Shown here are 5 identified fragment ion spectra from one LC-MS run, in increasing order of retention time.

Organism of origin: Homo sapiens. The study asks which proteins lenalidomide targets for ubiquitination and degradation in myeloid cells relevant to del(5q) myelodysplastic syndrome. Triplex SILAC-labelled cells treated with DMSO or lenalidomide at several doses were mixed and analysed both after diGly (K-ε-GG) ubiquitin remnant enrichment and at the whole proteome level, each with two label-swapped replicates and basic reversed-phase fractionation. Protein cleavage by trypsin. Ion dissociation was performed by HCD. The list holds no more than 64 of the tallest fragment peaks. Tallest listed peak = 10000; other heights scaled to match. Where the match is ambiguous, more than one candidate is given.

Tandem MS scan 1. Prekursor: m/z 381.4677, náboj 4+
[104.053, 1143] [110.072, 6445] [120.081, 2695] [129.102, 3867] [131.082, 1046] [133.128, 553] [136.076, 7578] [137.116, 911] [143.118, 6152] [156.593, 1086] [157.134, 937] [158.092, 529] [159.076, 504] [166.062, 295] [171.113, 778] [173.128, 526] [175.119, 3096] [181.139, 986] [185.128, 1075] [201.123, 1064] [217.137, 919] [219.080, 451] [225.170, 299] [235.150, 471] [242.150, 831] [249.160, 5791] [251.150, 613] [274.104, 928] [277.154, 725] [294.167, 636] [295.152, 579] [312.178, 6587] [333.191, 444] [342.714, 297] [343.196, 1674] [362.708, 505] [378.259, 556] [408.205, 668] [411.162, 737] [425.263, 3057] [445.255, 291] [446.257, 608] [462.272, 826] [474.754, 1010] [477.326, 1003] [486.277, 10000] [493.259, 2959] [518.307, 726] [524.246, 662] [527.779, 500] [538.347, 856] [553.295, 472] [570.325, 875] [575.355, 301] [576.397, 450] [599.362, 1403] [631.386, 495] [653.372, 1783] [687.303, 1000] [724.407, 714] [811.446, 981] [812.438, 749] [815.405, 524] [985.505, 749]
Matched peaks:
136.076 → Y immonium
312.178 → y2
110.072 → H immonium
143.118 → a2
249.160 → YI-CO internal
175.119 → y1
425.263 → y3
493.259 → b9++
653.372 → y5
156.593 → y2++
131.082 → SA-CO internal
474.754 → y8++
811.446 → y7
274.104 → SAD internal
538.347 → y4
462.272 → b4
171.113 → b2
985.505 → b9
411.162 → HSAD internal
277.154 → YI internal
724.407 → y6
294.167 → y2-H2O
251.150 → IH internal
295.152 → y2-NH3
158.092 → y1-NH3
362.708 → y6++
159.076 → SA internal
575.355 → b5
Potential peptides:
1. GLKYIHSADIIHR [0.99]
PTMs: none; Explained intensity: 59%; Bonds covered: 10 of 12

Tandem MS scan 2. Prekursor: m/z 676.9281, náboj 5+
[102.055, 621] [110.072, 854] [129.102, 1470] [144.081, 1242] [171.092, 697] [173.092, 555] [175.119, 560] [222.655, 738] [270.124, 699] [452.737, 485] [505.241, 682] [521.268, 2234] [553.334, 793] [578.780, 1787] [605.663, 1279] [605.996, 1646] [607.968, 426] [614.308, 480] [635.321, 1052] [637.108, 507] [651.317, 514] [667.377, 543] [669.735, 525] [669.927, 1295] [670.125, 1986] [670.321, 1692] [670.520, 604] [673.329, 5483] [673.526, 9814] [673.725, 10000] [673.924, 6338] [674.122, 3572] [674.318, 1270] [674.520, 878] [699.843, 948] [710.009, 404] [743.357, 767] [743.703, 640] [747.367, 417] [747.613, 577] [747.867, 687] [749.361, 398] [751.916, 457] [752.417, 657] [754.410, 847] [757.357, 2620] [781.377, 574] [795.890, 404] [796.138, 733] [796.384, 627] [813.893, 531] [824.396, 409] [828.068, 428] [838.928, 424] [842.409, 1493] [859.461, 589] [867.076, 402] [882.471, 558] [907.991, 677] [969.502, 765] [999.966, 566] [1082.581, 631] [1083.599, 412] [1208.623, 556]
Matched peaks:
673.725 → precursor-NH3^5 isotope
673.526 → precursor-NH3^5
673.924 → precursor-NH3^5 2nd isotope
673.329 → precursor-H2O^5
674.122 → precursor-NH3^5 3rd isotope
757.357 → y12++
521.268 → y8++
578.780 → y9++
842.409 → y14++
635.321 → y10++
699.843 → y11++
110.072 → H immonium
743.357 → y19+++
222.655 → y3++
505.241 → y12+++
102.055 → a1
999.966 → y17++
175.119 → y1
173.092 → a2
813.893 → y13++
452.737 → y7++
867.076 → y22+++
749.361 → b14++
Potential peptides:
1. EAGHGTTKEEITKDAEGLDEIDHAEMELRR [0.90]
PTMs: none; Explained intensity: 63%; Bonds covered: 14 of 29

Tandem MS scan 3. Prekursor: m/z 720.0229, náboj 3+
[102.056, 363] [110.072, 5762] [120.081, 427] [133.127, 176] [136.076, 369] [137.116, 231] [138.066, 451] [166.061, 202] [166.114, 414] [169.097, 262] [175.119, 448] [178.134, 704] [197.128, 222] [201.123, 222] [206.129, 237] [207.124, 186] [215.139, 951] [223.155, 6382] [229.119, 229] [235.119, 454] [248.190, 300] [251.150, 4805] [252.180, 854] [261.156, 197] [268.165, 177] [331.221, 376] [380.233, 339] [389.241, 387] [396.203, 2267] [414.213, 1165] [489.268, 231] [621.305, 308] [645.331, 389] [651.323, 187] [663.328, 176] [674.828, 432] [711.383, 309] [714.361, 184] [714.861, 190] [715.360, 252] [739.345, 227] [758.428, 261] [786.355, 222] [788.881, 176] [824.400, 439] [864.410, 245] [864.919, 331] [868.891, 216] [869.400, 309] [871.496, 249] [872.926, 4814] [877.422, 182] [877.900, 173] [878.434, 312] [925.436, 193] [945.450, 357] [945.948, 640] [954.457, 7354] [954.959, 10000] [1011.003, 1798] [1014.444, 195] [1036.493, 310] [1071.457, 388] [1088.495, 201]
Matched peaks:
954.959 → y16++ isotope
954.457 → y16++
223.155 → a2
110.072 → H immonium
872.926 → y15++
251.150 → b2
396.203 → b3-H2O
1011.003 → y17++
414.213 → b3
945.948 → y16-NH3++
175.119 → y1
824.400 → y14++
674.828 → y11++
120.081 → F immonium
166.114 → y2++
1071.457 → y9-NH3
331.221 → y2
136.076 → Y immonium
102.056 → E immonium
945.450 → y16-H2O++
169.097 → PA internal
864.410 → y15-NH3++
489.268 → VEFL internal
229.119 → VE internal
739.345 → y12++
201.123 → VE-CO internal
1088.495 → y9
1014.444 → y8-NH3
268.165 → PAV internal
788.881 → y13++
Potential peptides:
1. HIYPAVEFLGPC(cam)EQGERR [0.99]
PTMs: carbamidomethylation on C12; Explained intensity: 83%; Bonds covered: 10 of 17

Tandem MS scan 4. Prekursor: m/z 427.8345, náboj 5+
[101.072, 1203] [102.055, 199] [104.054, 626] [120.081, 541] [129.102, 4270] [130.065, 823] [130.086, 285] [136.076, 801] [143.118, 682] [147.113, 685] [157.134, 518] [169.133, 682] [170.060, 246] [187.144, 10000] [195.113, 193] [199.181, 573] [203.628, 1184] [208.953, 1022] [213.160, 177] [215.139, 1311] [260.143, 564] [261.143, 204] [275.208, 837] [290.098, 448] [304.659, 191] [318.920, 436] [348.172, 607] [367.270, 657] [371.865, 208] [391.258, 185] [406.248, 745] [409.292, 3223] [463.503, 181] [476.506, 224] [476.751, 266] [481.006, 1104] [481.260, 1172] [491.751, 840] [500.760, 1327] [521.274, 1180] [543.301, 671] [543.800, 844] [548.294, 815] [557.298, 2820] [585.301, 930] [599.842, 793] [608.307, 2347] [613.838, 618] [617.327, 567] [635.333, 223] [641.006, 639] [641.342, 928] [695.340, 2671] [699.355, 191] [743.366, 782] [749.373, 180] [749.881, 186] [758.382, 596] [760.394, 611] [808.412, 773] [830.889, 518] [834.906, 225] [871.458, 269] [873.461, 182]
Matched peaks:
187.144 → a2
129.102 → y1-H2O
557.298 → b5
695.340 → y6
608.307 → y5
215.139 → b2
203.628 → y3++
521.274 → y4
641.342 → y17+++ isotope
543.800 → b10++ isotope
275.208 → y2
406.248 → y3
147.113 → y1
543.301 → b10++
641.006 → y17+++
104.054 → M immonium
348.172 → y6++
617.327 → y16+++
260.143 → MK internal
290.098 → SSD internal
130.086 → y1-NH3
261.143 → y4++
102.055 → E immonium
195.113 → y3-NH3++
304.659 → y5++
Potential peptides:
1. TLADRLEGTKELLSSDMKK [0.99]
PTMs: none; Explained intensity: 58%; Bonds covered: 10 of 18

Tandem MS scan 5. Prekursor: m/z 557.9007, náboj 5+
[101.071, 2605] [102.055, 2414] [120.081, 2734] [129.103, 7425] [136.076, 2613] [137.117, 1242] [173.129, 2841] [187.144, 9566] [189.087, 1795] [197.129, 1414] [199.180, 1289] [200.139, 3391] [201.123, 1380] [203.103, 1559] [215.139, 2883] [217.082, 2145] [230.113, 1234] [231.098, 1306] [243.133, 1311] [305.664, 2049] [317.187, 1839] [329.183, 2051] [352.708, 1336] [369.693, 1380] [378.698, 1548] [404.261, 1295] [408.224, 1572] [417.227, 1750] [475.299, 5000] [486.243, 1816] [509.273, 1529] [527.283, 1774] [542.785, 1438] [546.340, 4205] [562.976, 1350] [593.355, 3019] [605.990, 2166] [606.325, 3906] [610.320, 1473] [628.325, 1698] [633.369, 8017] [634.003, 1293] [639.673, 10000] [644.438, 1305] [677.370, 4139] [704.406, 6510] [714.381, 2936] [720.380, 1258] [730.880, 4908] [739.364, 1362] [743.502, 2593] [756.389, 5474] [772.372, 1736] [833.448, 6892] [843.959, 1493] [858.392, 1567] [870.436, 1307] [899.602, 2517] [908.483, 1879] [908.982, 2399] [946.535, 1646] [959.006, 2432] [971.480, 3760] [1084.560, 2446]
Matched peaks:
639.673 → y17+++
187.144 → IT-CO internal
633.369 → y6
129.103 → y1-H2O
833.448 → y8
704.406 → y7
756.389 → b7
475.299 → y4
546.340 → y5
677.370 → y18+++
606.325 → y16+++ isotope
200.139 → b2
215.139 → IT internal
101.071 → Q immonium
959.006 → y17++
102.055 → E immonium
908.982 → y16++ isotope
605.990 → y16+++
329.183 → b3
305.664 → b6-H2O++
908.483 → y16++
317.187 → y6++
527.283 → b5
417.227 → y8++
628.325 → b6
946.535 → y9
408.224 → b4-H2O
203.103 → TT internal
378.698 → b7++
509.273 → b5-H2O
843.959 → y15++
610.320 → b6-H2O
197.129 → IT-H2O internal
369.693 → b7-H2O++
739.364 → b7-NH3
562.976 → y15+++
352.708 → y7++
243.133 → LE internal
231.098 → TE internal
404.261 → y3
230.113 → TQ internal
Potential peptides:
1. AKEPTTQITEEVRDQLLEASAATRK [0.99]
PTMs: none; Explained intensity: 71%; Bonds covered: 15 of 24